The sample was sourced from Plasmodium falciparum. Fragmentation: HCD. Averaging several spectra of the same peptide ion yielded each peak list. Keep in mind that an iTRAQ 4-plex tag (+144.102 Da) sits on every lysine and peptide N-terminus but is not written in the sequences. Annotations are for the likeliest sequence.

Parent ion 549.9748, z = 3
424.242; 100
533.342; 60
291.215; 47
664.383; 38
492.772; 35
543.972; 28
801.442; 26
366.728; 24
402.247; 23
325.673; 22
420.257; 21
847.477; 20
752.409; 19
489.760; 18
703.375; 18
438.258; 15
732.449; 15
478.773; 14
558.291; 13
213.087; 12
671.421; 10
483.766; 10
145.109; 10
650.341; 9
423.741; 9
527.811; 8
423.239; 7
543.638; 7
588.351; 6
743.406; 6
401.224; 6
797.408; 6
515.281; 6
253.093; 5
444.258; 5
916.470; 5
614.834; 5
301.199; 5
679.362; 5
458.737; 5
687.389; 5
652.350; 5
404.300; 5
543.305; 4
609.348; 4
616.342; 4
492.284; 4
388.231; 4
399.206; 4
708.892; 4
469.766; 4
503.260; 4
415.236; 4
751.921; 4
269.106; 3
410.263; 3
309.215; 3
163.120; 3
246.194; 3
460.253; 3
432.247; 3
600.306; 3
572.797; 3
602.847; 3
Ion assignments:
145.109  intact tag
253.093  internal-DH
269.106  internal-HM
291.215  y1
309.215  b3²⁺
366.728  b4²⁺
388.231  internal-KD
401.224  y5²⁺
402.247  y2-H2O
415.236  b5-H2O²⁺
420.257  y2
424.242  b5²⁺
458.737  y6²⁺
483.766  b6-H2O²⁺
492.772  b6²⁺
503.260  internal-KDD
533.342  y3
543.972  p-H2O³⁺
558.291  b7²⁺
614.834  b8²⁺
616.342  internal-LKDD
652.350  y8²⁺
664.383  y4
679.362  b9²⁺
708.892  y9²⁺
732.449  b4
801.442  y5
847.477  b5
916.470  y6
Best match: SLKDDHMLEK
ID confidence: 99%
Competing matches: none close
Mods: only the fixed ones | Theoretical neutral mass: 1646.9027 Da | Matched intensity: 67% | Cleavages seen: 9 of 9